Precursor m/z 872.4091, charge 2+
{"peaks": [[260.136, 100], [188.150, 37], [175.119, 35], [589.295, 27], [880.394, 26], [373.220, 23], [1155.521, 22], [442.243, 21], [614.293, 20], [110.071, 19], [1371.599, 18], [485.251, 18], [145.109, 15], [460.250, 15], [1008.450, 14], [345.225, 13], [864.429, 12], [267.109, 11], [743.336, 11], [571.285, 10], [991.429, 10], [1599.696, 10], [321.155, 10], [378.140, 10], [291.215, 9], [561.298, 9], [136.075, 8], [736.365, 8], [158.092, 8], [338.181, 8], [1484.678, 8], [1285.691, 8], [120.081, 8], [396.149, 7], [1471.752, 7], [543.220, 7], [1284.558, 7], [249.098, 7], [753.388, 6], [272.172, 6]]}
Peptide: (itraq4)-DISEFQHEEFYR
Assignment confidence: high, 99%
Modified residues: an iTRAQ 4-plex tag on the N-terminus; Theoretical neutral mass: 1742.8022 Da; Mass error: +0.8 ppm; Matched intensity: 87%; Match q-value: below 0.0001; Protein: Heat shock protein 75 kDa, mitochondrial (Trap1, Q9CQN1); Measured neutral mass: 1742.804 Da
Labelled peaks:
175.119 → y1+
338.181 → y2+
485.251 → y3+
614.293 → y4+
743.336 → y5+
880.394 → y6+
1008.450 → y7+
1155.521 → y8+
1284.558 → y9+
1371.599 → y10+
1484.678 → y11+
260.136 → b1+
373.220 → b2+
460.250 → b3+
589.295 → b4+
736.365 → b5+
864.429 → b6+
158.092 → y1-NH3+
321.155 → y2-NH3+
991.429 → y7-NH3+
442.243 → b3-H2O+
571.285 → b4-H2O+
345.225 → a2+
561.298 → a4+
249.098 → internal-HE-H2O
267.109 → internal-HE
378.140 → internal-HEE-H2O
396.149 → internal-HEE
543.220 → internal-HEEF
110.071 → immonium H
120.081 → immonium F
136.075 → immonium Y
145.109 → tag ion

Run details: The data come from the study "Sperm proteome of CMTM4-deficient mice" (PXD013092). Species: Mus musculus. Sample conditions: material: sperm; itraq mix: Cmtm4 knockout and wild type. The protease used was trypsin. Note that the instrument was Q Exactive.